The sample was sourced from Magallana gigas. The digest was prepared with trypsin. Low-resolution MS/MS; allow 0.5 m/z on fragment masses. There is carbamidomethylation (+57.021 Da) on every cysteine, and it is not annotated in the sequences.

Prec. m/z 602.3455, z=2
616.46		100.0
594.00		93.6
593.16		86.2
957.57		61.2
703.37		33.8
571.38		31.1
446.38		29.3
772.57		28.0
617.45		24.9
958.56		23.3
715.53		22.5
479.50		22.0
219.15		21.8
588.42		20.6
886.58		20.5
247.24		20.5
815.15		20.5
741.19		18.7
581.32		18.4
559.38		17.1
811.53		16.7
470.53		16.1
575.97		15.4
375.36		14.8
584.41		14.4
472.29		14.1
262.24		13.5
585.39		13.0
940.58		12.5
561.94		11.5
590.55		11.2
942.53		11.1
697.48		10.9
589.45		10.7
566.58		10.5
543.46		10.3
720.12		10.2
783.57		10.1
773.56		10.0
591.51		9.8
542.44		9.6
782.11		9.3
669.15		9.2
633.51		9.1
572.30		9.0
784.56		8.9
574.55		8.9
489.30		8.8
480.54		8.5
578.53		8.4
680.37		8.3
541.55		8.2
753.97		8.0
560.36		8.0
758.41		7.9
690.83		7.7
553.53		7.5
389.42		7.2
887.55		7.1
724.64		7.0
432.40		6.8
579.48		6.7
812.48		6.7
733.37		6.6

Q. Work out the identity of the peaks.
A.
  219.15 a2+
  247.24 b2+
  262.24 y2+
  375.36 y3+
  432.40 b4+
  446.38 y4+
  472.29 b5-NH3+
  479.50 y10++
  489.30 b5+
  542.44 y5-NH3+
  559.38 y5+
  571.38 b6-NH3+
  572.30 b6-NH3+ 13C
  588.42 b6+
  589.45 b6+ 13C
  593.16 p-H2O++
  616.46 y6+
  617.45 y6+ 13C
  697.48 y7-H2O+
  715.53 y7+
  758.41 b8+
  772.57 y8+
  773.56 y8+ 13C
  811.53 b9-H2O+
  886.58 y9+
  887.55 y9+ 13C
  940.58 y10-NH3+
  942.53 b10+
  957.57 y10+
  958.56 y10+ 13C

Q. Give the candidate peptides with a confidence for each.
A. FVANGVGLAISR, probability 99%

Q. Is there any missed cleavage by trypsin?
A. No.

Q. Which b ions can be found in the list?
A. b2, b4, b5, b6, b8 and b10.

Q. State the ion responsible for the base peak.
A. You are looking at y6+ at m/z 616.46, which corresponds to the last 6 residues (GLAISR), charge 1+.

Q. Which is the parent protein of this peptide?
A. Proteasome subunit beta (CGI_10010305, K1QBT2), residues 172 to 183 (other genes whose proteins hold it: 1).